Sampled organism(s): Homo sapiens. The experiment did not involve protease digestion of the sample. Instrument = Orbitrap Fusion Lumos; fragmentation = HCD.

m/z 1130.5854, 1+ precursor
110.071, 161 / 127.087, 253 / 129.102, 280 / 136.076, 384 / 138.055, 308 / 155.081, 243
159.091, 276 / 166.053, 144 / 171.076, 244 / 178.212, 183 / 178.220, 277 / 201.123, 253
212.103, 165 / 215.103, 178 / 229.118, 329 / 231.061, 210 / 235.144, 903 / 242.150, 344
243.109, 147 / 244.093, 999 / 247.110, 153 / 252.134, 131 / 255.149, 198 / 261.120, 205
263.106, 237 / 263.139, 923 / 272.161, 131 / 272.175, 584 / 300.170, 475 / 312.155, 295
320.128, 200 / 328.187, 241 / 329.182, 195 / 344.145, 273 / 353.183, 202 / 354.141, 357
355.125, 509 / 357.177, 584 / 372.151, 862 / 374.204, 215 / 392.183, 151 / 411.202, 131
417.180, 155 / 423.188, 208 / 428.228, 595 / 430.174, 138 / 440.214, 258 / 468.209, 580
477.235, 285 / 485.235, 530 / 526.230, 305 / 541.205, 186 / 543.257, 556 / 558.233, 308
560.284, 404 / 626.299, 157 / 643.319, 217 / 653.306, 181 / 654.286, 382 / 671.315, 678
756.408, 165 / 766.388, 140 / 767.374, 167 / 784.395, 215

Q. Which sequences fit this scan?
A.
- WLQDQIQTV (0.98)

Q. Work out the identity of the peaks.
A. 300.170 [b2+]; 428.228 [b3+]; 543.257 [b4+]; 671.315 [b5+]; 784.395 [b6+]; 201.123 [y2-H2O+]; 329.182 [y3-H2O+]; 526.230 [b4-NH3+]; 653.306 [b5-H2O+]; 654.286 [b5-NH3+]; 766.388 [b6-H2O+]; 767.374 [b6-NH3+]; 272.175 [a2+]; 643.319 [a5+]; 756.408 [a6+]; 357.177 [internal-LQD]; 372.151 [internal-QDQ]; 485.235 [internal-LQDQ]; 159.091 [immonium W]

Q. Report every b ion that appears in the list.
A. b2, b3, b4, b5 and b6.

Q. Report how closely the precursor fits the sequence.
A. Theoretical m/z 1130.5840; mass error +1.2 ppm.